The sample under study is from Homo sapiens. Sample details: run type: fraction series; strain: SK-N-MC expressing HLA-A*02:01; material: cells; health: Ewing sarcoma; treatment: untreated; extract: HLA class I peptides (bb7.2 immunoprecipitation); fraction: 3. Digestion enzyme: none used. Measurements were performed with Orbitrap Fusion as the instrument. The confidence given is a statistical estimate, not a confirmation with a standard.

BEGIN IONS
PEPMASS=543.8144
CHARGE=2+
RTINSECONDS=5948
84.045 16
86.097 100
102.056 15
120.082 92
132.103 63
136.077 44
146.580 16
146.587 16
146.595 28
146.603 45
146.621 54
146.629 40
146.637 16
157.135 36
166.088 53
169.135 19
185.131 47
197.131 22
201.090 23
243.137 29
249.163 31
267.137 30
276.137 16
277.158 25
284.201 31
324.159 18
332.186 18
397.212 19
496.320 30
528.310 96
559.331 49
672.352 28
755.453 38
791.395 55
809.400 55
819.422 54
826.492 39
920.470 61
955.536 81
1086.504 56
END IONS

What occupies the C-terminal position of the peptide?
Leucine or isoleucine (L/I).

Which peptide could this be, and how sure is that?
* ALVFQPVAEL 99%

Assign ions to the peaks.
84.045  E-H2O immonium
86.097  L/I immonium
102.056  E immonium
120.082  F immonium
132.103  y1
157.135  a2
169.135  PV-CO internal
185.131  b2
197.131  PV internal
201.090  AE internal
243.137  y2-H2O
276.137  FQ internal
284.201  b3
332.186  y3
397.212  PVAE internal
528.310  y5
559.331  b5
755.453  b7
826.492  b8
955.536  b9

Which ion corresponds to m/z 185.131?
The signal at m/z 185.131 corresponds to b2, namely the first 2 residues (AL), charge 1+.

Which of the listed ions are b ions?
b2, b3, b5, b7, b8 and b9.

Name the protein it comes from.
ATP-dependent 6-phosphofructokinase, muscle type (PFKM, P08237), residues 717 to 726.